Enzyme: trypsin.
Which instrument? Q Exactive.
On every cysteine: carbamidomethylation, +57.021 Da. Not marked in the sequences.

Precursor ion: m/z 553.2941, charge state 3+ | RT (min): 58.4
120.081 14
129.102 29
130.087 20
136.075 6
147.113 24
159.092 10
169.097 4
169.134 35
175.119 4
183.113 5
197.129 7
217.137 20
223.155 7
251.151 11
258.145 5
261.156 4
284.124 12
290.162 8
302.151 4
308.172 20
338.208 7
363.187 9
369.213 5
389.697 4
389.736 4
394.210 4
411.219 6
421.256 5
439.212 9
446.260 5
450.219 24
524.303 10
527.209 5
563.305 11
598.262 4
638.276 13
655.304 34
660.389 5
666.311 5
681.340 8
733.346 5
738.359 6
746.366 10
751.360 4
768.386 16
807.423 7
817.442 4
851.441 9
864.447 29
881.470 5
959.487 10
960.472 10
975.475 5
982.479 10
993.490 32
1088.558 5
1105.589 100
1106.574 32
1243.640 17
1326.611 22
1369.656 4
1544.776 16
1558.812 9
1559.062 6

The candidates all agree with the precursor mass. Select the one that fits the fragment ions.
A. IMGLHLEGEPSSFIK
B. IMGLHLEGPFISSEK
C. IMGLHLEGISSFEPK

B: IMGLHLEGPFISSEK.

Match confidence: high
Matched peaks: y1 at 147.11; y3 at 363.19; y4 at 450.22; y5 at 563.31; y7 at 807.42; y8 at 864.45; y9 at 993.49; y10 at 1106.57; y11 at 1243.64; y14 at 1544.78; b3 at 302.15; b8 at 851.44; y1-H2O at 129.10; y1-NH3 at 130.09; y2-H2O at 258.15; y9-H2O at 975.48; y10-H2O at 1088.56; a2 at 217.14; EGP internal at 284.12; GLH internal at 308.17; GLHL internal at 421.26; MGLH internal at 439.21; immonium F at 120.08